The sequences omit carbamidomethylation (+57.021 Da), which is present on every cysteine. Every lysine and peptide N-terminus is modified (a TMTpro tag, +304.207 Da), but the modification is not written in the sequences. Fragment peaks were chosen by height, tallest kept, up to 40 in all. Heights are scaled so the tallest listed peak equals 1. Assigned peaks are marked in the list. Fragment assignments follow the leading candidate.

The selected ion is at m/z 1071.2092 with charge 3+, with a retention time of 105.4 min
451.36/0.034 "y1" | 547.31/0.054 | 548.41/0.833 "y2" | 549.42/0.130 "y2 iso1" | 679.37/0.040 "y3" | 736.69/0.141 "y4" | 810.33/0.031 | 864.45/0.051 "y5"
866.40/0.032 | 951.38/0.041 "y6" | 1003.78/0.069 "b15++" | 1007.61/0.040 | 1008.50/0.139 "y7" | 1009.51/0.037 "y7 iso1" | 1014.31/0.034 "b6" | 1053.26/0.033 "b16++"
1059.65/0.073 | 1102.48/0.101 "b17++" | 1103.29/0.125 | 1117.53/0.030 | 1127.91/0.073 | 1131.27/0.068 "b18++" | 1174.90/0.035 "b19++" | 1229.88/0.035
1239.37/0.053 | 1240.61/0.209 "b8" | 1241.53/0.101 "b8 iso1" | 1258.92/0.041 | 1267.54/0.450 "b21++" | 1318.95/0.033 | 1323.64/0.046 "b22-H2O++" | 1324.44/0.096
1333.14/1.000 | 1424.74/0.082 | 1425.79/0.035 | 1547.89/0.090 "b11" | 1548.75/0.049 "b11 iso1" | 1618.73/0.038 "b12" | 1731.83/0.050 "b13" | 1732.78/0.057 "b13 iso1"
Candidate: SQM[Oxidation]ESMLISGYALNCVVGSQGMPK [uncertain, 55%]; else SQMESM[Oxidation]LISGYALNCVVGSQGMPK [uncertain, 45%]
Protein: T-complex protein 1 subunit alpha (TCP1, P17987)
Protein positions: 204-227
Species: Homo sapiens
Precursor neutral mass: 3210.606 Da

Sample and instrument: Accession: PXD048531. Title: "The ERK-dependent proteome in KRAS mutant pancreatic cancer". The origin of the sample is Homo sapiens. Sample details: material: cultured cells; health: pancreatic ductal adenocarcinoma (KRAS mutant); extract: total peptides (global proteome); multiplexed conditions: SCH772984 1 uM vs vehicle (DMSO), 1 h and 24 h; fraction: 16. The protease used was trypsin. Spectra were recorded on Orbitrap Fusion Lumos using CID fragmentation. Fragment masses are of low resolution, good to about 0.5 m/z.